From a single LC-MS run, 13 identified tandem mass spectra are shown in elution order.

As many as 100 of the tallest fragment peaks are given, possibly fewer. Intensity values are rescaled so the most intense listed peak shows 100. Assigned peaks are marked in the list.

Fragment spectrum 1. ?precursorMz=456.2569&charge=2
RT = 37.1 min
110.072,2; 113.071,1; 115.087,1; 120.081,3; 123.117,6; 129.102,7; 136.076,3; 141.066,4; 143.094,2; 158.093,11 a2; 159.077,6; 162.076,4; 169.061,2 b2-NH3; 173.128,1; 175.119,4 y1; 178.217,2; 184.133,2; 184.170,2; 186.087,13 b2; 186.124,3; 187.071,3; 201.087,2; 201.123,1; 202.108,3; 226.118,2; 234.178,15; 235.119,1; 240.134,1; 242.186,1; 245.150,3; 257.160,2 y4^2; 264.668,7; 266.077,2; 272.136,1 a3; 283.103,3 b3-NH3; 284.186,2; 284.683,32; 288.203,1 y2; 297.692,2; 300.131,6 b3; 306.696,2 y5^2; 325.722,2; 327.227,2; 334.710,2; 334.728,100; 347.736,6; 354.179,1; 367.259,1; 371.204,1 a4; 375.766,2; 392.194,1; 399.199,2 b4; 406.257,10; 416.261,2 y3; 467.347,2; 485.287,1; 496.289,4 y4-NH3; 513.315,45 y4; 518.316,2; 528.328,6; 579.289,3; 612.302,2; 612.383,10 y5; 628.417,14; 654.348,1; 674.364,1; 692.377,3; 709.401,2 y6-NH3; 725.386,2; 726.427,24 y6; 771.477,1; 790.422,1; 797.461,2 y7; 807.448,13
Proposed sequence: NANVPQIR, near certain, 99%
Modified residues: none | Molecular formula: C38H66N14O12 | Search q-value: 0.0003 | Measured neutral mass: 910.499 Da

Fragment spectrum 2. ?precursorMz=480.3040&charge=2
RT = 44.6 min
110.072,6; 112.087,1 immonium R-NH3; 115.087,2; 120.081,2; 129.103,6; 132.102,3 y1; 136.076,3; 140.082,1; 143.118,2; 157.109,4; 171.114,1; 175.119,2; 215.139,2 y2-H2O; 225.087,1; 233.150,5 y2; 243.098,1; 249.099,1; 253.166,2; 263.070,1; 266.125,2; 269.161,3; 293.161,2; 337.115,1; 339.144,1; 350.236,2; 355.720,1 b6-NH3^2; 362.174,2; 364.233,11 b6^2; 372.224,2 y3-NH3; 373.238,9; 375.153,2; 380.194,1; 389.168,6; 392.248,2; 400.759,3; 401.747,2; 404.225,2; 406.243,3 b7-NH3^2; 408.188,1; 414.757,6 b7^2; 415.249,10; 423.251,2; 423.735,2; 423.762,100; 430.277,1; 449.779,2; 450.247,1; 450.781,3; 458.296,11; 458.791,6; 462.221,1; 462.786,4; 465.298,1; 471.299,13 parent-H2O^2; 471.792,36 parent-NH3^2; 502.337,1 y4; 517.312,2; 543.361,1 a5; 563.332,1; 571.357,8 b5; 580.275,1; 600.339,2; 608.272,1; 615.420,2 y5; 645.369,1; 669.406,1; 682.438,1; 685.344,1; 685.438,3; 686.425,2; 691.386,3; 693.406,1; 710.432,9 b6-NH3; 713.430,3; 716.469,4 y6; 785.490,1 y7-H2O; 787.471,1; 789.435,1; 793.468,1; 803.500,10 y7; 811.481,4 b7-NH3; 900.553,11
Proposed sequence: RSTLLRTI, near certain, 99%
Modified residues: none | Molecular formula: C41H78N14O12 | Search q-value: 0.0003 | Measured neutral mass: 958.593 Da

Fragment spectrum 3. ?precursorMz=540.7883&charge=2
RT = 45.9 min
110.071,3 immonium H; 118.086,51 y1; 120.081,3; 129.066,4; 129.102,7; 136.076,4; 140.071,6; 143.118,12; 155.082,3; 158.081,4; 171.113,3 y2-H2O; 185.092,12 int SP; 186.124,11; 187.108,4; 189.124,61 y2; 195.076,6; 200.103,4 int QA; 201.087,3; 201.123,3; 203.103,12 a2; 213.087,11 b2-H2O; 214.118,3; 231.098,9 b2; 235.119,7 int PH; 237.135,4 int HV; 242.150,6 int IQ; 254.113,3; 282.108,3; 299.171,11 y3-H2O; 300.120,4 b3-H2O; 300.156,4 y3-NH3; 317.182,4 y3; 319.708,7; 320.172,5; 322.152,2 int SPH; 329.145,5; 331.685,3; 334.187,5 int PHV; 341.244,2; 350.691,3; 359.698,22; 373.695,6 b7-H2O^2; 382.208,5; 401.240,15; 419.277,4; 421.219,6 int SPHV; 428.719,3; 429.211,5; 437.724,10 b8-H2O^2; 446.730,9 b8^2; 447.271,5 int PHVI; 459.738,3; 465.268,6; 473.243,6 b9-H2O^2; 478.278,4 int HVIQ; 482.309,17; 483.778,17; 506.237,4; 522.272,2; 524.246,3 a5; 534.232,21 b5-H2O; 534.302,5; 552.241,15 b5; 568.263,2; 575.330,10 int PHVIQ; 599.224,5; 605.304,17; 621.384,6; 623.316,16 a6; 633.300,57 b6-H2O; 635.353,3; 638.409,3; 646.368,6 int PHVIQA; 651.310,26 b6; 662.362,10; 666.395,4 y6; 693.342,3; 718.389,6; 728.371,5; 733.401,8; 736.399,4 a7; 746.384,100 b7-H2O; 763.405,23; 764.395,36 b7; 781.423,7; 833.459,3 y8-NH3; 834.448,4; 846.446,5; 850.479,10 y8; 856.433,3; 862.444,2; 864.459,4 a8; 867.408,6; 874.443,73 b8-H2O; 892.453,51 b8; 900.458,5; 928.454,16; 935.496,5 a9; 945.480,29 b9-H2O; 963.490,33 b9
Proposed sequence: ETSPHVIQAV, near certain, 99%
Modified residues: none | Molecular formula: C47H77N13O16 | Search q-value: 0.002 | Measured neutral mass: 1079.562 Da

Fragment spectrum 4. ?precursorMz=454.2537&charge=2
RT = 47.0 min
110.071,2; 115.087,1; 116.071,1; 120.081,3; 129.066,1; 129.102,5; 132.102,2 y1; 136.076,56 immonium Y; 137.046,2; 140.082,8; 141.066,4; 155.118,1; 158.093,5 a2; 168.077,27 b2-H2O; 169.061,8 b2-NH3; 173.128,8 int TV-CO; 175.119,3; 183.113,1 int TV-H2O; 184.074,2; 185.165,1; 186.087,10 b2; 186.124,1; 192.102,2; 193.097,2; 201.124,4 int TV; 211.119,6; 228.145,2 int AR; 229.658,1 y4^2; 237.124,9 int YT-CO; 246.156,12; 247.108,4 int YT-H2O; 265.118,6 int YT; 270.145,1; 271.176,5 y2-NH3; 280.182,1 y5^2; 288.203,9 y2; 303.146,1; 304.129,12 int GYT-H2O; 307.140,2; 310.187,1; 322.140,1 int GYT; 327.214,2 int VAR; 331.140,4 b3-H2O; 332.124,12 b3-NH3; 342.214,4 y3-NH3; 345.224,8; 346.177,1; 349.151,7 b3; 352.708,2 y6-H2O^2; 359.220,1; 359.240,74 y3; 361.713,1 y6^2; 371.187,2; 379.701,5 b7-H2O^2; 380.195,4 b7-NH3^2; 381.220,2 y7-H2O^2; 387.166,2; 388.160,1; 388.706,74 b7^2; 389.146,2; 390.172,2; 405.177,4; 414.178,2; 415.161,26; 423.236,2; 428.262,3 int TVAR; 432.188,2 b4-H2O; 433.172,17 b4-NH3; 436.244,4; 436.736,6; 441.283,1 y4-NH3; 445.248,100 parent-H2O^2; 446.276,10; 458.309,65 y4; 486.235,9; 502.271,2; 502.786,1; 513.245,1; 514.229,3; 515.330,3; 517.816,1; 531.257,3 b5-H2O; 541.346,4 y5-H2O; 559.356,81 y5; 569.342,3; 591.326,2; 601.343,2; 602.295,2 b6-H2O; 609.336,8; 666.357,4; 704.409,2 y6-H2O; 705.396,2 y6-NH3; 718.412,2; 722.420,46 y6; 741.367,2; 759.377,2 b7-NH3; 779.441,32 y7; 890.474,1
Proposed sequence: QGYTVARI, near certain, 99%
Modified residues: none | Molecular formula: C40H66N12O12 | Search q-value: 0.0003 | Measured neutral mass: 906.493 Da

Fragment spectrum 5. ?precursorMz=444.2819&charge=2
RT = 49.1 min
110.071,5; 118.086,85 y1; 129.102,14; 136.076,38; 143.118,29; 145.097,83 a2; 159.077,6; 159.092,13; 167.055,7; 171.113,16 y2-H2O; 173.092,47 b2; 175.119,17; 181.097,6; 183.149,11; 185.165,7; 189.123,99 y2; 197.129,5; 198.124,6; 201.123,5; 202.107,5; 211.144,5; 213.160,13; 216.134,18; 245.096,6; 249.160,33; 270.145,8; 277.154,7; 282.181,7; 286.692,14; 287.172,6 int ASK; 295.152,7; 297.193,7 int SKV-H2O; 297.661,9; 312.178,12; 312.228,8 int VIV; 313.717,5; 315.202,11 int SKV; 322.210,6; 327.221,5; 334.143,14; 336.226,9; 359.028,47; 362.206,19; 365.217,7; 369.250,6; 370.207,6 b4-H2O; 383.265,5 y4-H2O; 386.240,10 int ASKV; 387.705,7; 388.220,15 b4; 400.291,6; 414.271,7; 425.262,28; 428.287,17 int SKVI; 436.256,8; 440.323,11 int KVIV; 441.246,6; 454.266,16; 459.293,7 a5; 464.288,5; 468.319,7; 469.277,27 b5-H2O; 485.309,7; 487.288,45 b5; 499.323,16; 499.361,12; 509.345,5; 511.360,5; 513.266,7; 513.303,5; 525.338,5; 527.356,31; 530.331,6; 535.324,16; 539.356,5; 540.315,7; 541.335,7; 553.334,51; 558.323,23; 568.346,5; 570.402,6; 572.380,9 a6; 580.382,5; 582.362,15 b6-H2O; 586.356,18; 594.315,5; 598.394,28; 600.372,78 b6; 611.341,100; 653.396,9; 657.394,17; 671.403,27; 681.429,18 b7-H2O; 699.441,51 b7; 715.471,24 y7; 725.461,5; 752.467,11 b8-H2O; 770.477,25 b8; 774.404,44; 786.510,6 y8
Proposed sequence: TASKVIVAV, near certain, 99%
Modified residues: none | Molecular formula: C40H74N10O12 | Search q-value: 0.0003 | Measured neutral mass: 886.549 Da

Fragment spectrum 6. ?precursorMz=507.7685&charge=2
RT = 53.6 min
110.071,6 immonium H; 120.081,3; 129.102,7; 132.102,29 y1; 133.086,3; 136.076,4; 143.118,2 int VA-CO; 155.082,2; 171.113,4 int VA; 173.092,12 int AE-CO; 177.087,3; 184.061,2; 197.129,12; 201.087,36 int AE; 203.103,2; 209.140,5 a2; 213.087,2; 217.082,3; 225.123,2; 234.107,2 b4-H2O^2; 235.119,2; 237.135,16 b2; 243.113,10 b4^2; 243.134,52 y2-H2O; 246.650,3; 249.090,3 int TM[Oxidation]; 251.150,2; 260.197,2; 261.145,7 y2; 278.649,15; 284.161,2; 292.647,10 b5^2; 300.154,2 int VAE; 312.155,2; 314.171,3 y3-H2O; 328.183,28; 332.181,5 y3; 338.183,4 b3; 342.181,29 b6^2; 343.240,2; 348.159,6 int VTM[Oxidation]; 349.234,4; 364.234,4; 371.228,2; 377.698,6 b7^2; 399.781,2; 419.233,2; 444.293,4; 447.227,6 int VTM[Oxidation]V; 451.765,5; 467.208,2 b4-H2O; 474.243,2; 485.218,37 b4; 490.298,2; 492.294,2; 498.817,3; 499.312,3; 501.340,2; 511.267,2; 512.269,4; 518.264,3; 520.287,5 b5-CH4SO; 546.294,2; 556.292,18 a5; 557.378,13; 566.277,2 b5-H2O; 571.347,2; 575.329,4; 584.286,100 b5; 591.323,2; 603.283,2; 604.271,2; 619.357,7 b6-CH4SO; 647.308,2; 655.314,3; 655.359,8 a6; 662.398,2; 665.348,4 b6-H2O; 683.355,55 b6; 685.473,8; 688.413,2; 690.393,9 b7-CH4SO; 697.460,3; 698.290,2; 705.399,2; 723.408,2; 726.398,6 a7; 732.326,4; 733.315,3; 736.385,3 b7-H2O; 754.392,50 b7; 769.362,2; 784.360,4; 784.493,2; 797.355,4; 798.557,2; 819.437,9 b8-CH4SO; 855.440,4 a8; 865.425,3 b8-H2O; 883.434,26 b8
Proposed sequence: HVTM[Oxidation]VVAEL, near certain, 99%
Modified residues: oxidation on M4 | Molecular formula: C44H75N11O14S | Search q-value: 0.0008 | Measured neutral mass: 1013.522 Da

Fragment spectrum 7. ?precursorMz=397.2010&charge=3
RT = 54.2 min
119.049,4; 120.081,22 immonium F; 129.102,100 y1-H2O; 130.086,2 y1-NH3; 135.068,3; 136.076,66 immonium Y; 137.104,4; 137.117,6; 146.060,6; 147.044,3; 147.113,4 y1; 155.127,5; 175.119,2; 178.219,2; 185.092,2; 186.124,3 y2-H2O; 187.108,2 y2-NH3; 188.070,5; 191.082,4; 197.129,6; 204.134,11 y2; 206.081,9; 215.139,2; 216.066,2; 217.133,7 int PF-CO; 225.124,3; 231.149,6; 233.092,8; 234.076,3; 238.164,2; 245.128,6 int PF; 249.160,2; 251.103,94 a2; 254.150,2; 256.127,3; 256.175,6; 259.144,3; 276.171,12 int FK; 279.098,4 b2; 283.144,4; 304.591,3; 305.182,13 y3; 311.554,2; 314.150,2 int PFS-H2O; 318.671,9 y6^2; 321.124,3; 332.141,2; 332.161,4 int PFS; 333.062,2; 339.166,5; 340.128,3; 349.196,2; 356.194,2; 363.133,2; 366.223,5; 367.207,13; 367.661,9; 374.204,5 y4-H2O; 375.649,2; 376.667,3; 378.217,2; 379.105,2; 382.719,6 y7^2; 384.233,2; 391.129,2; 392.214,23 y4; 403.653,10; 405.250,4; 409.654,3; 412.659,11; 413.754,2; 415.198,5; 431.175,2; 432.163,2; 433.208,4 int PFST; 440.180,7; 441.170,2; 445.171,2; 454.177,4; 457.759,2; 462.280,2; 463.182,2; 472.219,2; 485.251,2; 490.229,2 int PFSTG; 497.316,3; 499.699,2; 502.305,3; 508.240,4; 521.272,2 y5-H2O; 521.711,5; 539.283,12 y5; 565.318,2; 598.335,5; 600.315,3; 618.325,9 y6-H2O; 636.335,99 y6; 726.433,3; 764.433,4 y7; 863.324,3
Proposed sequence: DYFKPFSTGK, near certain, 99%
Modified residues: none | Molecular formula: C57H80N12O16 | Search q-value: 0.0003 | Measured neutral mass: 1188.581 Da

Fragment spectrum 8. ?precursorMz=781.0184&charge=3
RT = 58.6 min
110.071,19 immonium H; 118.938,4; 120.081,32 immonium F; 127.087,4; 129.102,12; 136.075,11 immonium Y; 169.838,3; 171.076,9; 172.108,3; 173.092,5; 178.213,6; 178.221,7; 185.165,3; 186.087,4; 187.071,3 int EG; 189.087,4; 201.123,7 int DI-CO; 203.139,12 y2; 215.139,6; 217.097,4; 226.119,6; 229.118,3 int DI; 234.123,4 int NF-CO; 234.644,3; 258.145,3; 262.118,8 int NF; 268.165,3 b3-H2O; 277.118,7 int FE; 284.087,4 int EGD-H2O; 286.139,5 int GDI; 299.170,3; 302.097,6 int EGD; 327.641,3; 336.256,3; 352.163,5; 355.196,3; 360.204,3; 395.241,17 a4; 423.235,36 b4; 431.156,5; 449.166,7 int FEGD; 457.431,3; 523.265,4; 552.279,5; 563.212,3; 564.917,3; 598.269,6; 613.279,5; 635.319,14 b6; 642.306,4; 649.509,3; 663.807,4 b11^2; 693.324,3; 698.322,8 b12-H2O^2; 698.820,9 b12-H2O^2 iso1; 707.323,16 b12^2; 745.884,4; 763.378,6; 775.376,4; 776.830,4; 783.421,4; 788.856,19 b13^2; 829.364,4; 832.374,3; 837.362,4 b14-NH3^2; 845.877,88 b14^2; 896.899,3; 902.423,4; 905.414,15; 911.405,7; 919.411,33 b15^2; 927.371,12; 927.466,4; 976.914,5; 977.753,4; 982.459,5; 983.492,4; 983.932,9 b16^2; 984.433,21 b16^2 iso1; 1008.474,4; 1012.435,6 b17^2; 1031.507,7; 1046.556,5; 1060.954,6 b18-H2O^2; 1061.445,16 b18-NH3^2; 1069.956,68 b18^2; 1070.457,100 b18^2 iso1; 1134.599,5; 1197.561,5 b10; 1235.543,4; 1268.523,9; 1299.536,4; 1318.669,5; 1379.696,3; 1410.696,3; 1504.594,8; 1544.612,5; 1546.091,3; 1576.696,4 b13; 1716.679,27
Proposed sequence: VSVHPDYRQDESYNFEGDIA, near certain, 99%
Modified residues: none | Molecular formula: C102H145N27O37 | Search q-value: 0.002 | Measured neutral mass: 2340.033 Da

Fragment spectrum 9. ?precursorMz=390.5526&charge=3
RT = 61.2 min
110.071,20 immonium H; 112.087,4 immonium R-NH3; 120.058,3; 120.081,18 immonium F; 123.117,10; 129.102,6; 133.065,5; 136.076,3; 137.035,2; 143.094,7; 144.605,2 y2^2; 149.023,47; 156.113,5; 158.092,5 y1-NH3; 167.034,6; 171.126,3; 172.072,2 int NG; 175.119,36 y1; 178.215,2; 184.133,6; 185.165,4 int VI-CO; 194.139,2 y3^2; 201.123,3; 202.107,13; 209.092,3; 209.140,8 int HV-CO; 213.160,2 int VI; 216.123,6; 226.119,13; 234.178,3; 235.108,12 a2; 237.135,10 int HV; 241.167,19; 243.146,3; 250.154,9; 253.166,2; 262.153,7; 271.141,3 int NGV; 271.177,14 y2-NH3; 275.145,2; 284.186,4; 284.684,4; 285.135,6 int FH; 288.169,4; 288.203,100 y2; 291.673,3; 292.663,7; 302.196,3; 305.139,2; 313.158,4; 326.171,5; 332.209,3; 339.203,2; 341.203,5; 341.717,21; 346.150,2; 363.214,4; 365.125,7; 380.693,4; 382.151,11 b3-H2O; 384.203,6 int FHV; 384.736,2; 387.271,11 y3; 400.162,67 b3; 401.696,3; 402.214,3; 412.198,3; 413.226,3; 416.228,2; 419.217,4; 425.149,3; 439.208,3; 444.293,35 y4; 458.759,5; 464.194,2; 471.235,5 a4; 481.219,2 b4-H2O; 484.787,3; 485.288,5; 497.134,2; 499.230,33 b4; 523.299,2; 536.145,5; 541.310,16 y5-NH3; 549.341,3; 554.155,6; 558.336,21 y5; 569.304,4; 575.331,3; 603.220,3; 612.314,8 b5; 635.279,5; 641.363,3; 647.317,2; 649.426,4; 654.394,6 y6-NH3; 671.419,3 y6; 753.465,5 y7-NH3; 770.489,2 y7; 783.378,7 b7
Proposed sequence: DFHVINGVLR, near certain, 99%
Modified residues: none | Molecular formula: C53H84N16O14 | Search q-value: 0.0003 | Measured neutral mass: 1168.636 Da

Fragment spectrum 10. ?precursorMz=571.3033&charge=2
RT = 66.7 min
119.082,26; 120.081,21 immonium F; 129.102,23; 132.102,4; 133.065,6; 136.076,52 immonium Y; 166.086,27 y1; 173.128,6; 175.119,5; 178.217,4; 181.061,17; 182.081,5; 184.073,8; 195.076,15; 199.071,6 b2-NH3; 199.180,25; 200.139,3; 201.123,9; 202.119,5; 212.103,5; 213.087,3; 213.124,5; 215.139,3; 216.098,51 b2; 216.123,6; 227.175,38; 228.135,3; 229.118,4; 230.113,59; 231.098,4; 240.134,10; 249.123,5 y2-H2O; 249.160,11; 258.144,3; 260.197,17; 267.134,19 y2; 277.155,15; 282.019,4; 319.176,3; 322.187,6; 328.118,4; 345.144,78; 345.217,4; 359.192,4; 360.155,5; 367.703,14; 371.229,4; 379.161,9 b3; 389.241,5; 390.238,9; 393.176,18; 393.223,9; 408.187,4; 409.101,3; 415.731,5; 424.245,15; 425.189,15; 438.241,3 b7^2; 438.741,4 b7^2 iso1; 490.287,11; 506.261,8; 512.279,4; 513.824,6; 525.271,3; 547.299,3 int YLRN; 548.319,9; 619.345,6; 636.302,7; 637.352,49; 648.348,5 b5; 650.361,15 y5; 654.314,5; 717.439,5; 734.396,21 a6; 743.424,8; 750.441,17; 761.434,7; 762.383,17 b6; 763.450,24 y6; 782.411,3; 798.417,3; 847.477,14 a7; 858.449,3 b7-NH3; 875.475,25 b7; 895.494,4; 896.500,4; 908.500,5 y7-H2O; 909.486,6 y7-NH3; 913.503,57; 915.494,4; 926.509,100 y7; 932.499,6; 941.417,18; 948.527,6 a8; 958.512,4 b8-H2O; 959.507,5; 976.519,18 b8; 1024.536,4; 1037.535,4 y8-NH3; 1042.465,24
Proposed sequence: SQYLRNLTF, near certain, 99%
Modified residues: none | Molecular formula: C52H80N14O15 | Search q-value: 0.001 | Measured neutral mass: 1140.592 Da
Probably mixed in: TQYIFTEKL, 2+, precursor 571.81. Ions: y1 at 132.102; b2 at 230.113; y2 at 260.197; y3 at 389.241; b3 at 393.176; y4 at 490.287; b4 at 506.261; y5 at 637.352; y6 at 750.441; y7 at 913.503

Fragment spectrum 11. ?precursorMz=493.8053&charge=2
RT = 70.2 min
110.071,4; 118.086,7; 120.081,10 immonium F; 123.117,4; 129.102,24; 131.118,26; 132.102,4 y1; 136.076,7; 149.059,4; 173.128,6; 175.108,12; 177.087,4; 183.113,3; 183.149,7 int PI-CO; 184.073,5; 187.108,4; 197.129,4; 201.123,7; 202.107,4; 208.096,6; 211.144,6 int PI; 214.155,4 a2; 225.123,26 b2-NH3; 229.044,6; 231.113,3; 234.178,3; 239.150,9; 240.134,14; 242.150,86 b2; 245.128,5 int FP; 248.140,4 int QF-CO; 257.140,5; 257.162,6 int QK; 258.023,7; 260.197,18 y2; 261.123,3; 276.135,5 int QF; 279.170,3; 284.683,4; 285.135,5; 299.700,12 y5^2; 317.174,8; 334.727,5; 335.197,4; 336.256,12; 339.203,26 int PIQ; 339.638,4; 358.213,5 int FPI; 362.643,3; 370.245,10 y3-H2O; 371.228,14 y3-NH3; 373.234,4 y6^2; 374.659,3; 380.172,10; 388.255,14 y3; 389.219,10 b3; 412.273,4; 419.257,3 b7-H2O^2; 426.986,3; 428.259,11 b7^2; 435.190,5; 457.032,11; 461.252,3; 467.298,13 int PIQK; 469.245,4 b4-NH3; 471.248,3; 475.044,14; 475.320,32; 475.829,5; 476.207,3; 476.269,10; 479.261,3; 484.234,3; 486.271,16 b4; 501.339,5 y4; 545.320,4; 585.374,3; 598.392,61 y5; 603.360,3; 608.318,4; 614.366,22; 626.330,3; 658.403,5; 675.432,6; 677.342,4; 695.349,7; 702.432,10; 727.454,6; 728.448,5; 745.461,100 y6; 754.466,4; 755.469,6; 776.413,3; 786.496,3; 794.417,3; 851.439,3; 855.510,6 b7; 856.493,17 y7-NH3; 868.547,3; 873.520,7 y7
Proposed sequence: IQFPIQKI, near certain, 99%
Modified residues: none | Molecular formula: C48H79N11O11 | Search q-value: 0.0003 | Measured neutral mass: 985.596 Da

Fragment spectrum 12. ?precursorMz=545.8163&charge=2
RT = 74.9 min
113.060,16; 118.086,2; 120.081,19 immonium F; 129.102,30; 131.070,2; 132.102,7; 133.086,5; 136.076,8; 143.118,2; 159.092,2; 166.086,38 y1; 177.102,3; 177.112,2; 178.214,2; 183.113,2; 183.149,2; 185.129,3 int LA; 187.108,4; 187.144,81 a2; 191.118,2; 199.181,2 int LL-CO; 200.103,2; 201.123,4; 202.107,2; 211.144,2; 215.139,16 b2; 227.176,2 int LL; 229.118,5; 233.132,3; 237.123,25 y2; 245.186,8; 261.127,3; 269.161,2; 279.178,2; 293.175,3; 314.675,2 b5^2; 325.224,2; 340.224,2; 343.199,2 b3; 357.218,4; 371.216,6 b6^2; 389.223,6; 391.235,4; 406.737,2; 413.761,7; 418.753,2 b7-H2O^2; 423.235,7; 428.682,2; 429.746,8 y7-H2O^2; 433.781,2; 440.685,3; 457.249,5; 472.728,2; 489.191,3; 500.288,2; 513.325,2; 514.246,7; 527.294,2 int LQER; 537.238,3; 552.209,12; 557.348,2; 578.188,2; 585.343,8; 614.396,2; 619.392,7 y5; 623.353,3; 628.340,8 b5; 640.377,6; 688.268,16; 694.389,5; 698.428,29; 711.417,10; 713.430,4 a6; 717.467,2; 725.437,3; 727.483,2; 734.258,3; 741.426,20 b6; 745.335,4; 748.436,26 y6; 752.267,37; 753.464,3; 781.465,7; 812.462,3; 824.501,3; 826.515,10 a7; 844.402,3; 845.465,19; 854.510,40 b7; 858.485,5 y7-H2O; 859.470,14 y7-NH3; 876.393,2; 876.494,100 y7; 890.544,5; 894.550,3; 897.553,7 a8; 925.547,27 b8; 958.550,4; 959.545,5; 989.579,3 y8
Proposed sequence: TLQERLLAF, near certain, 99%
Modified residues: none | Molecular formula: C50H83N13O14 | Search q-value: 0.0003 | Measured neutral mass: 1089.618 Da

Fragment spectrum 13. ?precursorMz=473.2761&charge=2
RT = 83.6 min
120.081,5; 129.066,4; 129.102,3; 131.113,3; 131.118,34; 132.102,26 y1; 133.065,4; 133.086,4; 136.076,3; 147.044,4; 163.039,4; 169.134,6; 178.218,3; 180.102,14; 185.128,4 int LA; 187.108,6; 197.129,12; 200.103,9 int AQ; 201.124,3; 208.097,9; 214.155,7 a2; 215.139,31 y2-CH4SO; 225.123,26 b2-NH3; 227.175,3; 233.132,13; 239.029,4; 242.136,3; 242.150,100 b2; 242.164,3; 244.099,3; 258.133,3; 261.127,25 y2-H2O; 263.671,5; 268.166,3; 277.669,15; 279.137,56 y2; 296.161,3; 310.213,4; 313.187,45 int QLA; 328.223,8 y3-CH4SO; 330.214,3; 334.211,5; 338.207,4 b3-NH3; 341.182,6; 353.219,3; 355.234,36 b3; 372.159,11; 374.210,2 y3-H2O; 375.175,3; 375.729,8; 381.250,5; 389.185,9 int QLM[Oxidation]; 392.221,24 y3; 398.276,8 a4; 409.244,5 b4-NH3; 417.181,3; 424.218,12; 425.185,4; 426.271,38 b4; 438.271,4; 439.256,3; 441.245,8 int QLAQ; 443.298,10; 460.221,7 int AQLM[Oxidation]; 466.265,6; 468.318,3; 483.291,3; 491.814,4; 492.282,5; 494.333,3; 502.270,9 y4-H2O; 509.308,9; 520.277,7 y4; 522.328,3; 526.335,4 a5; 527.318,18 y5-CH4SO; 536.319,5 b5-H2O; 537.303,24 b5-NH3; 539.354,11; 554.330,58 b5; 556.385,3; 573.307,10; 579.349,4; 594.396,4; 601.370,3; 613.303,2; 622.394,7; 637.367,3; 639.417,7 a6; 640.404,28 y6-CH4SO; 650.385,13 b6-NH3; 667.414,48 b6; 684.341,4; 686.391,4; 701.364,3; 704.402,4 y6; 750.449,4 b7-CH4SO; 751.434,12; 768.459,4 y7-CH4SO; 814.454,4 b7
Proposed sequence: LQLAQLM[Oxidation]I, near certain, 99%
Modified residues: oxidation on M7 | Molecular formula: C42H76N10O12S | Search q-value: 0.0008 | Measured neutral mass: 944.538 Da

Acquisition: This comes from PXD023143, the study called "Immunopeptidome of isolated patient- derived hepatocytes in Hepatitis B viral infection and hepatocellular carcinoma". Sample: Homo sapiens. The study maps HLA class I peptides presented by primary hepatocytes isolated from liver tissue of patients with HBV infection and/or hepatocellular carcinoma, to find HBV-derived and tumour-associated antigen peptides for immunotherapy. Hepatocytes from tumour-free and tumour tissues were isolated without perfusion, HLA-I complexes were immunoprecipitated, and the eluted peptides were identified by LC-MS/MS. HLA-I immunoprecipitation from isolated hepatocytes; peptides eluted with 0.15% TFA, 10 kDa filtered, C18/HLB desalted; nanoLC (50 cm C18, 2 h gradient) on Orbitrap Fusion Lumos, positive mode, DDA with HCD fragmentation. Sample details: extract: HLA-I bound peptides (immunoprecipitation). There was no protease digestion in this experiment. Instrument: Orbitrap Fusion Lumos; fragmentation: HCD.